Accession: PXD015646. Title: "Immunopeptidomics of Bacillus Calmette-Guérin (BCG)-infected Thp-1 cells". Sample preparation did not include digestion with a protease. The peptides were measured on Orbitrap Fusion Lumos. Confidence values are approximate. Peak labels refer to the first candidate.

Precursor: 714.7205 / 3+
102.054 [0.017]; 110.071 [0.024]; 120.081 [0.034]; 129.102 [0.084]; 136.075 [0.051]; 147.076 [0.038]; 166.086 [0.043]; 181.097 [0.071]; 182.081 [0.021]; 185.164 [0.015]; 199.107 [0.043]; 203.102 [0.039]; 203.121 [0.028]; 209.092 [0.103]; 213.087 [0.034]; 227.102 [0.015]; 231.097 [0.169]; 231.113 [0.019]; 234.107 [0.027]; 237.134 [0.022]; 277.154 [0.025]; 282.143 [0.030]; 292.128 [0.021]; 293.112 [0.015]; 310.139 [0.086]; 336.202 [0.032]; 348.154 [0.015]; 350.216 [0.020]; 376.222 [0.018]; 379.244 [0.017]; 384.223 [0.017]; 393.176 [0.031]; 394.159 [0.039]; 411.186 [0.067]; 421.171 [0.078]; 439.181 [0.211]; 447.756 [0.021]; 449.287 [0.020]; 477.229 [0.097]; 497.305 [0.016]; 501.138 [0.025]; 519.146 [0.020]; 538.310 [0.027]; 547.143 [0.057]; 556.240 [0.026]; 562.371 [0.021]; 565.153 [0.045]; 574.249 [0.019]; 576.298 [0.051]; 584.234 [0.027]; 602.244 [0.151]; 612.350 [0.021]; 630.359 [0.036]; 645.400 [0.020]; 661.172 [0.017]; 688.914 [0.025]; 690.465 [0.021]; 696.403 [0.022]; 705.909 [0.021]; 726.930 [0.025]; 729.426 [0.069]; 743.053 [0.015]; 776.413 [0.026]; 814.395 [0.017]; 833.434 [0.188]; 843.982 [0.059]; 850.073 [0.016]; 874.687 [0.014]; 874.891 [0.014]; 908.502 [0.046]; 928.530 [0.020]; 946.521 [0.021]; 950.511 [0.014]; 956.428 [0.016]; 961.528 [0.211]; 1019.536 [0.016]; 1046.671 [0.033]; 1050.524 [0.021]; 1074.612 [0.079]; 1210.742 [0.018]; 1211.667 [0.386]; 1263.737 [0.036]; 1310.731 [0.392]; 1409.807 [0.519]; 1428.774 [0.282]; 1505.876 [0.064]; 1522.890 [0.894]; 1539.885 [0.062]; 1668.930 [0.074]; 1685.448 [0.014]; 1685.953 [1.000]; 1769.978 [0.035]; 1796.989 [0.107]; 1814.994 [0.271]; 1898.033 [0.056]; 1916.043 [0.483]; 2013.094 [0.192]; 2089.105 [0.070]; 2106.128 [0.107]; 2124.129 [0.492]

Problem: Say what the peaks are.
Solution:
ion	m/z
y1+ +Q	147.076
y2+ +S	234.107
y4+ +KD	477.229
y5+ +V	576.298
y7+ +SL	776.413
y8+ +G	833.434
y9+ +K	961.528
y10+ +L	1074.612
y11+ +H	1211.667
y12+ +V	1310.731
y13+ +V	1409.807
y14+ +L	1522.890
y15+ +Y	1685.953
y16+ +E	1814.994
y17+ +T	1916.043
y18+ +P	2013.094
b2+ +EP	227.102
y13-H2O++	696.403
y14-NH3+	1505.876
y15-NH3+	1668.930
y16-H2O+	1796.989
y17-H2O+	1898.033
b2-H2O+	209.092
b3-H2O+	310.139
b4-H2O+	439.181
b5-H2O+	602.244
b7-H2O+	814.395
b9-H2O+	1050.524
a1+	102.054
a2+	199.107
internal TE-CO	203.102
internal TE-H2O	213.087
internal TE	231.097
internal VH	237.134
internal YL	277.154
internal EY	293.112
internal VVH	336.202
internal VHL	350.216
internal YLV	376.222
internal HLK	379.244
internal TEY	394.159
internal LVVH	449.287
imm(H)	110.071
imm(Y)	136.075

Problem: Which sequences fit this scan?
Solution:
* EPTEYLVVHLKGSLVKDSQ 99%

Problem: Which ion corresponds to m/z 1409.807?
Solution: The peak at m/z 1409.807 belongs to y13+, i.e. the last 13 residues (VVHLKGSLVKDSQ), charge 1+.

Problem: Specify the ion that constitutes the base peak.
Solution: It is y15+ at m/z 1685.953: the last 15 residues (YLVVHLKGSLVKDSQ), charge 1+.

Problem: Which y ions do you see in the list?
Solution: y1, y2, y4, y5, y7, y8, y9, y10, y11, y12, y13, y14, y15, y16, y17 and y18.